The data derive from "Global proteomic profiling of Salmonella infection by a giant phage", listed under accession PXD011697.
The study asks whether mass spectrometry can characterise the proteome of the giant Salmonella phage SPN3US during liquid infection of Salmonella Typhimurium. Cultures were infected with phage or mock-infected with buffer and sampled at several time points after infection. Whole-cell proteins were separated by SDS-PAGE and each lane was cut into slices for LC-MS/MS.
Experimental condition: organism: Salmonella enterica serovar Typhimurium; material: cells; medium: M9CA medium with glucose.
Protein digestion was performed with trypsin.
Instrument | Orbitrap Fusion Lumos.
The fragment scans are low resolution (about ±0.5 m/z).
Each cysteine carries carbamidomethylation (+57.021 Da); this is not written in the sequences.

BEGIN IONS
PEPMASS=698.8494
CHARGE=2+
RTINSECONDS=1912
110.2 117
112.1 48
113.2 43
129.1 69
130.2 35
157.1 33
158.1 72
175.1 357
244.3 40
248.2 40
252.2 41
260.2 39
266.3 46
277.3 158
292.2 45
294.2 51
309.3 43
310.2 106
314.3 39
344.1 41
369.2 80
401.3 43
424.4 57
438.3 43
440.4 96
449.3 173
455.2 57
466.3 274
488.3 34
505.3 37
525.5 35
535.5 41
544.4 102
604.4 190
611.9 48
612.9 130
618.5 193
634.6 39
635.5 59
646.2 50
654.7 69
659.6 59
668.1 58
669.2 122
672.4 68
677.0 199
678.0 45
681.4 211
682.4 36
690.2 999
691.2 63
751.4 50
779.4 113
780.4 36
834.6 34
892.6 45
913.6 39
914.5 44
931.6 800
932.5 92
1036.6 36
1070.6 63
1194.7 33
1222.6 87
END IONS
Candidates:
* ATHRPSELSGGER [0.99]
Chemical formula: C56H93N21O21; Precursor mass error: -0.9 ppm; Cleavages seen: 7 of 12; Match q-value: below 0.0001; Measured neutral mass: 1395.684 Da; Order taken from the database: A1-T2, P5-E7, S9-G10, G11-E12
Assigned peaks:
m/z 110.2: H immonium
m/z 157.1: y1-H2O
m/z 158.1: y1-NH3
m/z 175.1: y1
m/z 292.2: b3-H2O
m/z 310.2: b3
m/z 344.1: y3-NH3
m/z 401.3: y4-NH3
m/z 438.3: a4
m/z 449.3: b4-NH3
m/z 466.3: b4
m/z 488.3: y5-NH3
m/z 505.3: y5
m/z 544.4: y10++
m/z 612.9: y11++
m/z 618.5: y6
m/z 690.2: parent-H2O++
m/z 751.4: a7
m/z 779.4: b7
m/z 780.4: b7 iso1
m/z 892.6: b8
m/z 914.5: y9-NH3
m/z 931.6: y9
m/z 932.5: y9 iso1
m/z 1036.6: b10
m/z 1070.6: y10-NH3
m/z 1194.7: a12
m/z 1222.6: b12